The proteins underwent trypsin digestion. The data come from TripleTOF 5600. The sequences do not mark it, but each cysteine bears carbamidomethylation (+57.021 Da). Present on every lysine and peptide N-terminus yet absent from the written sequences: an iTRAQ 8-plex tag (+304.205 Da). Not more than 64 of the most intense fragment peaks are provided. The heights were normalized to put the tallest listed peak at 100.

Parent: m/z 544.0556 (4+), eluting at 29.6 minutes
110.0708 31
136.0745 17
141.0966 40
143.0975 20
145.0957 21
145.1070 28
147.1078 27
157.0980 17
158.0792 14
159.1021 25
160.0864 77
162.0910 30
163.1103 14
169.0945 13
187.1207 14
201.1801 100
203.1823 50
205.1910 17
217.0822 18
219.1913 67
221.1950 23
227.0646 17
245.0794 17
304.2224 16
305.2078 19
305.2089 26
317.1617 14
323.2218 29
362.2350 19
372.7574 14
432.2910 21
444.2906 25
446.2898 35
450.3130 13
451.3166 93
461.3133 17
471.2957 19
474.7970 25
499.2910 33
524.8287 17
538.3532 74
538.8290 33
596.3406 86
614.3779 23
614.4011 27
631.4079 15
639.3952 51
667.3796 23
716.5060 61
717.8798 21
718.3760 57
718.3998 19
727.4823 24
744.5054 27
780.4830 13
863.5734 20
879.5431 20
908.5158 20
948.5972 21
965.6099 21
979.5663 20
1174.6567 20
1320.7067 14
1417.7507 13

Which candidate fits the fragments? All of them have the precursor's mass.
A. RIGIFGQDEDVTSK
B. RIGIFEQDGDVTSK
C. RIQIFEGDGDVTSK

Choice A (RIGIFGQDEDVTSK).

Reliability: secure
Peak annotations: y1 +K (451.3166); y2 +S (538.3532); y3 +T (639.3952); b1 +R (461.3133); b3 +IG (631.4079); b4 +I (744.5054); b4^2 (372.7574); b5^2 +F (446.2898); b6 +G (948.5972); b6^2 (474.7970); b7^2 +Q (538.8290); b8^2 +D (596.3406); b9 +E (1320.7067); b10^2 +D (718.3760); b3-17 (614.4011); b4-17 (727.4823); b8-17 (1174.6567); b10-18 (1417.7507); a4 (716.5060)